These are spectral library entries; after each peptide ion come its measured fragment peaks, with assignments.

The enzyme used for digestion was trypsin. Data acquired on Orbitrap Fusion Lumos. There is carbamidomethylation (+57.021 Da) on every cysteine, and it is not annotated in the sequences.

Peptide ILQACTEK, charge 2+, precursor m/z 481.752
101.071	14	immonium Q
110.071	8	?
129.102	17	y1-H2O
130.086	8	y1-NH3
131.118	5	?
133.043	5	immonium C(cam)
136.075	6	?
147.112	17	y1
155.082	3	?
155.117	10	?
175.118	7	?
199.180	93	a2
200.102	3	QA internal
209.091	9	?
210.124	5	?
225.123	3	?
227.175	21	b2
232.074	4	AC internal
240.134	4	?
242.150	10	LQ internal
248.158	5	?
252.133	11	?
254.150	5	?
258.144	7	y2-H2O
276.156	10	y2
313.187	3	LQA internal
335.134	5	?
343.107	7	?
353.144	8	?
354.199	4	?
355.231	3	b3
359.192	4	y3-H2O
359.662	14	y6-H2O^2
360.129	4	?
361.540	4	?
377.202	20	y3
391.128	3	CTE internal
411.230	3	?
416.694	3	y7-NH3^2
425.211	4	y7^2
443.173	3	?
444.155	5	?
472.748	4	prec-H2O^2
489.278	9	?
493.278	3	?
493.782	3	?
533.291	4	?
537.234	29	y4
572.212	5	?
577.325	6	?
590.228	4	?
608.270	70	y5
617.329	8	?
664.359	6	?
665.367	22	?
701.391	7	?
718.316	23	y6-H2O
719.301	76	y6-NH3
736.328	100	y6
772.419	3	?
814.369	6	?
849.412	68	y7
961.521	29	?
1082.603	41	?
Probability correct: 99%

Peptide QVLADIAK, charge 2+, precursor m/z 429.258
101.071	8	a1
104.053	34	?
110.071	61	?
113.071	26	?
129.102	41	y1-H2O
130.086	25	y1-NH3
133.032	23	?
147.113	42	y1
150.058	100	?
155.092	14	?
155.117	10	?
157.133	10	?
159.076	33	?
161.074	25	?
173.128	36	?
175.119	7	?
182.128	50	?
183.113	78	?
185.092	9	?
185.128	11	?
200.139	53	a2
201.123	38	y2-NH3
207.079	76	?
210.123	25	b2-H2O
213.086	15	?
215.137	8	?
218.149	56	y2
228.134	9	b2
229.117	11	?
249.097	14	?
266.124	48	?
285.155	17	?
300.155	63	LAD internal
305.139	9	?
323.141	13	?
323.206	10	b3-H2O
324.189	13	b3-NH3
331.234	38	y3
371.191	17	ADIA internal
385.245	15	?
394.215	19	?
402.196	6	?
413.240	8	LADI internal
416.197	6	?
422.214	86	?
446.260	36	y4
477.258	16	?
508.240	7	?
509.271	83	b5-H2O
517.299	100	y5
525.260	17	?
536.226	6	?
553.254	98	?
580.307	10	?
616.374	7	?
622.356	22	b6-H2O
624.329	14	?
630.381	76	y6
652.324	9	?
659.369	8	?
666.328	7	?
693.393	8	b7-H2O
729.447	6	y7
839.497	39	?
Probability correct: 99%

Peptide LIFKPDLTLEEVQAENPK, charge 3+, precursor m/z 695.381
102.055	20	immonium E
120.081	12	immonium F
129.102	34	y1-H2O
147.113	10	y1
183.113	8	?
187.144	12	LT-CO internal
199.180	71	a2
213.087	10	PD internal
215.139	17	LT internal
226.154	13	y2-H2O
227.175	36	b2
228.134	13	VQ internal
241.081	9	EE-H2O internal
243.133	22	LE internal
244.165	71	y2
259.091	19	EE internal
276.170	32	FK internal
283.142	7	?
326.170	16	PDL internal
329.145	7	QAE internal
339.166	7	?
341.182	21	y3-NH3
358.207	47	y3
372.177	8	LEE internal
374.244	9	b3
409.205	15	?
425.176	8	?
427.215	21	PDLT internal
443.186	8	QAEN internal
452.213	7	?
469.243	8	y4-H2O
487.249	34	y4
540.304	9	PDLTL internal
555.312	11	?
558.287	88	y5
583.306	8	?
596.287	7	?
601.332	8	?
668.323	14	?
668.334	16	y6-H2O
669.322	58	y6-NH3
684.369	19	?
686.346	100	y6
702.381	20	?
714.422	10	b6
785.414	65	y7
797.446	12	?
798.405	11	?
815.465	12	?
827.501	25	b7
897.445	12	?
910.537	72	b8-H2O
914.455	61	y8
926.485	10	?
928.548	78	b8
944.505	27	?
1023.623	11	b9-H2O
1025.491	9	y9-H2O
1026.482	10	?
1041.633	28	b9
1043.490	49	y9
1073.550	22	?
1170.677	26	b10
1299.713	36	b11
Probability correct: 99%

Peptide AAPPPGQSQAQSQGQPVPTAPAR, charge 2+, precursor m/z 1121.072
126.055	5	?
167.117	2	PP-CO internal
175.118	3	y1
195.112	3	PP internal
240.135	2	b3
283.139	1	PGQ internal
326.183	3	y3-NH3
337.185	2	b4
343.207	9	y3
380.193	3	PPGQ internal
380.926	1	?
414.247	3	y4
477.246	3	PPPGQ internal
515.293	1	y5
564.283	1	?
595.320	2	y6-NH3
612.345	30	y6
687.288	1	?
715.269	2	?
763.367	2	?
794.373	2	?
808.465	20	y8
891.430	2	?
936.513	3	y9
944.970	2	?
992.995	4	y20-NH3^2
993.520	8	?
994.551	3	?
1057.523	3	?
1135.621	1	?
1208.620	6	y12
1209.644	3	?
1292.614	3	?
1336.692	5	y13
1390.670	2	?
1391.651	2	?
1407.736	6	y14
1487.710	3	?
1535.777	1	y15
1622.843	6	y16
1904.952	20	y19
1906.924	2	?
2002.006	100	y20
2082.034	11	y21-NH3
2099.055	92	y21
Probability correct: 99%